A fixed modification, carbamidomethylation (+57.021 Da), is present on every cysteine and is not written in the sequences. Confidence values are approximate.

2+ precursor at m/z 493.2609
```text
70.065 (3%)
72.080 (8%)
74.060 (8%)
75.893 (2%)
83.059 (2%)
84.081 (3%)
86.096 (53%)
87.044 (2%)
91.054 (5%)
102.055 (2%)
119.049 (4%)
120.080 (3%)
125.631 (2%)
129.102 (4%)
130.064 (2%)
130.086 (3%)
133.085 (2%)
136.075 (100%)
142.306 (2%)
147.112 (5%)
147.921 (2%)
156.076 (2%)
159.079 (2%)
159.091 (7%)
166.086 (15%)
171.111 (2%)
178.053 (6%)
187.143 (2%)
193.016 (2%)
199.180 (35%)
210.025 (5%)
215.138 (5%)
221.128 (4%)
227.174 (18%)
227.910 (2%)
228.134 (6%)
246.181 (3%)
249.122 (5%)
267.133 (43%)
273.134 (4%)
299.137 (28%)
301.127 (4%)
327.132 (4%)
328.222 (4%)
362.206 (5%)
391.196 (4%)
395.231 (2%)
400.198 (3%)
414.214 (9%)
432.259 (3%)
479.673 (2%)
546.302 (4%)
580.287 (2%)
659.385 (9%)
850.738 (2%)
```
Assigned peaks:
y1+: 147.11
y2+: 246.18
y3+: 432.26
y4+: 546.30
y5+: 659.39
b2+: 327.13
y1-H2O+: 129.10
y1-NH3+: 130.09
a2+: 299.14
int. IN: 228.13
int. NW-CO: 273.13
int. NW: 301.13
int. YIN: 391.20
int. NWV: 400.20
int. INW: 414.21
immonium V: 72.08
immonium K-NH3: 84.08
immonium L/I: 86.10
immonium Y: 136.08
immonium W: 159.09
Peptide call: YYINWVK
Assignment confidence: 75%

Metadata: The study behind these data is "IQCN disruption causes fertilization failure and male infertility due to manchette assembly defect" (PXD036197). Taxon: Mus musculus. Proteins were subjected to digestion with trypsin. MS used: Q Exactive HF. The software merged each recognised isotope cluster into one peak at charge 1.